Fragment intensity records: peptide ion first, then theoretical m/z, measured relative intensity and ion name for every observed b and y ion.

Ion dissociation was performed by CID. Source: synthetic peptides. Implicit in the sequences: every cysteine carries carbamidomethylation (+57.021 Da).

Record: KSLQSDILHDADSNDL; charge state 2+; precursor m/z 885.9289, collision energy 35
329.218|2 = b3, 361.172|1 = y3, 448.204|2 = y4, 457.277|3 = b4, 511.785|1 = b9++,
544.309|1 = b5, 563.231|1 = y5, 569.299|3 = b10++, 604.817|3 = b11++, 614.278|1 = y11++,
634.268|5 = y6, 659.336|15 = b6, 662.331|15 = b12++, 705.847|4 = b13++, 721.823|1 = y13++,
749.295|6 = y7, 762.868|16 = b14++, 772.420|20 = b7, 778.365|3 = y14++, 820.382|100 = b15++,
821.881|17 = y15++, 999.438|19 = y9, 1022.563|28 = b9, 1112.522|11 = y10, 1137.590|17 = b10,
1208.627|10 = b11, 1227.549|3 = y11, 1314.581|7 = y12, 1323.654|13 = b12, 1410.686|2 = b13,
1442.639|1 = y13, 1555.724|1 = y14, 1642.755|4 = y15

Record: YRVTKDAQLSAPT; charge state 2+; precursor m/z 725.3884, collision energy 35
217.118|21 = y2, 288.155|5 = y3, 320.172|4 = b2, 375.187|2 = y4, 382.208|2 = b6++,
417.727|3 = b7++, 419.240|5 = b3, 465.748|2 = y9++, 481.756|4 = b8++, 488.271|4 = y5,
516.272|2 = y10++, 520.288|11 = b4, 538.298|15 = b9++, 565.806|5 = y11++, 581.814|11 = b10++,
616.330|5 = y6, 617.333|99 = b11++, 643.857|2 = y12++, 648.383|18 = b5, 665.859|28 = b12++,
687.367|7 = y7, 763.410|25 = b6, 834.447|9 = b7, 930.489|3 = y9, 962.505|17 = b8,
1031.537|1 = y10, 1075.589|21 = b9, 1130.605|4 = y11, 1162.621|14 = b10, 1233.659|100 = b11

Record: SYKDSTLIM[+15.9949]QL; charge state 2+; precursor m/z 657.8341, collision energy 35
251.103|2 = b2, 260.160|10 = y2, 379.198|5 = b3, 407.196|87 = y3, 454.740|1 = b8++,
494.225|7 = b4, 520.280|41 = y4, 528.258|5 = b9++, 532.786|5 = y9++, 581.257|9 = b5,
592.287|54 = b10++, 614.318|2 = y10++, 633.364|15 = y5, 682.304|13 = b6, 734.412|9 = y6,
795.388|41 = b7, 821.444|3 = y7, 908.472|100 = b8, 936.471|14 = y8, 1055.508|25 = b9,
1064.566|15 = y9, 1183.566|1 = b10

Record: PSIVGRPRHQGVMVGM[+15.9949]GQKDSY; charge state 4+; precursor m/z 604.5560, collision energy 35
182.081|4 = y1, 269.113|3 = y2, 349.161|2 = y6++, 422.679|7 = y7++, 428.914|7 = b12+++,
451.190|8 = y8++, 472.594|13 = b13+++, 500.724|4 = y9++, 505.617|26 = b14+++, 512.235|9 = y4,
524.624|30 = b15+++, 566.244|2 = y10++, 570.268|2 = y15+++, 573.636|36 = b16+++, 593.334|8 = b11++,
635.330|7 = b18+++, 640.294|2 = y5, 642.868|6 = b12++, 678.028|9 = b19+++, 697.315|19 = y6,
707.420|2 = b7, 708.388|31 = b13++, 716.370|8 = b20+++, 744.377|6 = y20+++, 745.381|100 = b21+++,
757.922|38 = b14++, 773.388|4 = y21+++, 776.848|2 = y14++, 786.433|39 = b15++, 844.351|4 = y7,
859.951|7 = b16++, 888.461|2 = b17++, 901.372|9 = y8, 903.425|2 = y16++, 952.491|2 = b18++,
1000.580|1 = b9

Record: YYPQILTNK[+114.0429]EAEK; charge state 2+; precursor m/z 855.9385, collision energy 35
327.134|1 = b2, 347.193|1 = y3, 476.235|2 = y4, 665.329|4 = b5, 692.875|100 = y11++,
718.373|2 = y5, 774.407|3 = y12++, 778.413|4 = b6, 832.416|5 = y6, 933.464|9 = y7,
1046.548|12 = y8, 1159.632|5 = y9, 1384.743|4 = y11

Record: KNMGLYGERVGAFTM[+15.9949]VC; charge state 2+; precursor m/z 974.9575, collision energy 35
278.117|1 = y2, 374.186|1 = b3, 425.152|4 = y3, 526.200|6 = y4, 528.752|1 = y9++,
544.291|6 = b5, 593.273|2 = y10++, 621.784|1 = y11++, 673.268|5 = y5, 707.354|10 = b6,
712.361|5 = b13++, 744.305|3 = y6, 759.858|2 = y13++, 762.885|7 = b14++, 764.376|4 = b7,
788.368|2 = y14++, 801.327|7 = y7, 836.403|31 = b15++, 853.889|47 = y15++, 885.937|100 = b16++,
893.419|11 = b8, 900.395|7 = y8, 910.910|5 = y16++, 1049.520|8 = b9, 1056.496|14 = y9,
1148.588|18 = b10, 1185.539|5 = y10, 1205.609|8 = b11, 1242.561|21 = y11, 1276.647|12 = b12,
1405.624|16 = y12, 1423.715|13 = b13, 1518.708|2 = y13, 1524.763|3 = b14, 1575.729|5 = y14,
1671.798|1 = b15, 1706.770|5 = y15, 1820.813|2 = y16

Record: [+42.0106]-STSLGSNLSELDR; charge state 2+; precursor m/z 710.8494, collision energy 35
290.146|19 = y2, 318.130|6 = b3, 366.698|1 = y6++, 403.230|46 = y3, 431.214|17 = b4,
467.235|1 = y8++, 488.235|19 = b5, 495.746|2 = y9++, 532.273|50 = y4, 552.288|5 = y10++,
575.267|12 = b6, 595.804|11 = y11++, 619.305|83 = y5, 646.328|35 = y12++, 689.310|29 = b7,
732.389|26 = y6, 802.394|85 = b8, 846.432|21 = y7, 889.426|32 = b9, 933.464|27 = y8,
990.485|100 = y9, 1018.469|13 = b10, 1103.569|9 = y10, 1131.553|23 = b11, 1246.580|18 = b12

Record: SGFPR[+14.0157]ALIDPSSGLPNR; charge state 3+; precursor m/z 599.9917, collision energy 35
292.129|6 = b3, 322.180|1 = y6++, 372.214|4 = b7++, 386.215|50 = y3, 414.222|100 = y8++,
428.756|10 = b8++, 471.736|29 = y9++, 486.269|35 = b9++, 499.299|9 = y4, 528.278|3 = y10++,
534.795|9 = b10++, 556.320|37 = y5, 559.299|2 = b5, 578.311|26 = b11++, 584.820|2 = y11++,
621.828|19 = b12++, 643.352|21 = y6, 650.338|19 = b13++, 705.397|1 = y13++, 706.880|51 = b14++,
730.384|10 = y7, 743.420|7 = b7, 753.923|21 = y14++, 755.407|2 = b15++, 812.428|1 = b16++,
827.437|27 = y8, 856.504|25 = b8, 942.464|10 = y9, 971.531|62 = b9, 1055.548|1 = y10

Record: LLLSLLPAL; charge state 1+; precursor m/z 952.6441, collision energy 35
300.192|4 = y3, 340.259|3 = b3, 413.276|21 = y4, 427.292|7 = b4, 526.360|2 = y5,
540.376|40 = b5, 613.392|3 = y6, 653.460|100 = b6, 726.476|7 = y7, 750.512|5 = b7,
821.549|52 = b8, 839.560|19 = y8